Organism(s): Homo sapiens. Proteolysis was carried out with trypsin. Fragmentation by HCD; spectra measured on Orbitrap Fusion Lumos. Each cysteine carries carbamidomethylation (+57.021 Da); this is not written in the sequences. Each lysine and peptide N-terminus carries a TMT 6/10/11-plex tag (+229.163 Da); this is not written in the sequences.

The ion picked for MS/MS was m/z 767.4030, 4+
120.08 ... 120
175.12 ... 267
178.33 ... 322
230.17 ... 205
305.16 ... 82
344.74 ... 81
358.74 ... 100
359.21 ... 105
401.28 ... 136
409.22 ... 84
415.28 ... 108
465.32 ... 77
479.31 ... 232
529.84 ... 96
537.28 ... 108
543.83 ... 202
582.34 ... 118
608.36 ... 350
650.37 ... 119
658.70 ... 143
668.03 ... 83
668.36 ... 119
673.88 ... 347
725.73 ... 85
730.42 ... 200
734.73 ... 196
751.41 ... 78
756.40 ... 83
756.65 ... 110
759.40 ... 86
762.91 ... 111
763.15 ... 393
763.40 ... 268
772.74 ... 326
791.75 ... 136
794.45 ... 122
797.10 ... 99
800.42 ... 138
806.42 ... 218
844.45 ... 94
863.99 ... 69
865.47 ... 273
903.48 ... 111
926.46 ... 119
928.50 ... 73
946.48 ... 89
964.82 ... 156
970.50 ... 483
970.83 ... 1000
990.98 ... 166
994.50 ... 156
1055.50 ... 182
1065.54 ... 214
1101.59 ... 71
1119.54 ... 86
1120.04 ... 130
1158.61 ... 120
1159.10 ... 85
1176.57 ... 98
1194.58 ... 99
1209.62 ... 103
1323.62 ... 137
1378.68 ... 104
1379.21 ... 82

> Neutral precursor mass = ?
The calculation (m/z − 1.00728) × 4 returns 3065.583 Da.

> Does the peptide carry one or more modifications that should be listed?
No, none.

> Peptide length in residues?
Residues: 21.

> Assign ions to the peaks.
175.12 y1 | 409.22 y3 | 537.28 y4 | 650.37 y5 | 751.41 y6 | 865.47 y7 | 994.50 y8 | 1065.54 y9 | 1194.58 y10 | 1323.62 y11 | 926.46 y15++ | 990.98 y16++ | 1055.50 y17++ | 1119.54 y18++ | 903.48 y20+++ | 359.21 b1 | 358.74 b2++ | 415.28 b3++ | 479.31 b4++ | 543.83 b5++ | 608.36 b6++ | 673.88 b7++ | 730.42 b8++ | 794.45 b9++ | 668.03 b12+++ | 1101.59 b14++ | 734.73 b14+++ | 1158.61 b15++ | 772.74 b15+++ | 806.42 b16+++ | 305.16 y2-NH3 | 1176.57 y10-H2O | 863.99 b10-NH3++ | 928.50 b11-NH3++ | 762.91 prec-H2O++++ | 763.15 prec-NH3++++ | 120.08 imm(F) | 230.17 whole tag | 763.40 prec-NH3++++ iso1 | 1120.04 y18++ iso1

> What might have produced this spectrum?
{"EKLQEEMLQREEAENTLQSFR": "high"}

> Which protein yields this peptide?
Vimentin (VIM, P08670), residues 187 to 207.

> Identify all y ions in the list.
y1, y3, y4, y5, y6, y7, y8, y9, y10, y11, y15, y16, y17, y18 and y20.